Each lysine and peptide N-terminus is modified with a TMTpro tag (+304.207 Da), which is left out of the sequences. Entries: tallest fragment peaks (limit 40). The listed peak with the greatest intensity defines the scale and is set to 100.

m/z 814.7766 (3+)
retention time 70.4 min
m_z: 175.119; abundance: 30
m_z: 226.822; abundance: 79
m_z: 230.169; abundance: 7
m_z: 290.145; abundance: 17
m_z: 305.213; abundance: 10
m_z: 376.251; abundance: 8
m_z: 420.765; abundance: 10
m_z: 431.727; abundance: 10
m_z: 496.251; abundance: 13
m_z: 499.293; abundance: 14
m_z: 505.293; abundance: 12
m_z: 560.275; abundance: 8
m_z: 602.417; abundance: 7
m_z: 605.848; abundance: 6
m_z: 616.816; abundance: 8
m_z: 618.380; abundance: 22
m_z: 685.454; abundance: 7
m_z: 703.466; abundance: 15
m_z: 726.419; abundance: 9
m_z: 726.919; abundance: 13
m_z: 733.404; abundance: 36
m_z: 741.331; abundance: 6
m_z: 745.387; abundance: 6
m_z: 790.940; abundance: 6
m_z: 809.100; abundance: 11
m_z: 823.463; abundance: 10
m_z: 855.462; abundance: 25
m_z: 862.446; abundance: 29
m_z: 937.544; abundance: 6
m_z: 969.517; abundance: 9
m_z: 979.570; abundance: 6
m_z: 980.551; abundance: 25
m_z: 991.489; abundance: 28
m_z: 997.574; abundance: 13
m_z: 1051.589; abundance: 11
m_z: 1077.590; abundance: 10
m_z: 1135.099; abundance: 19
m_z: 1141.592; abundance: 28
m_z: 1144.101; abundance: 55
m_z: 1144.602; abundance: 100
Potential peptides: {"AEIDEEQLAAAPVIIREDR": "very high"}
Modifications: only the fixed ones
Error: -0.3 ppm
Backbone bonds with an ion: 10 of 18
Neutral mass: 2441.308 Da
Order not shown by the fragments: Q7-L8, P12-E17
Fragment matches: 175.119 y1, 290.145 y2, 305.213 tag ion, 376.251 b1, 499.293 y8(2+), 505.293 b2, 605.848 y11(2+), 618.380 b3, 726.419 y13(2+), 726.919 y13(2+) M+1, 733.404 b4, 790.940 y14(2+), 809.100 p-NH3(3+), 855.462 y15(2+), 862.446 b5, 969.517 y17(2+), 979.570 y8-H2O, 980.551 y8-NH3, 991.489 b6, 997.574 y8, 1051.589 y9-NH3

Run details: Enzymatic digestion was performed using trypsin. Data were collected on Orbitrap Fusion Lumos.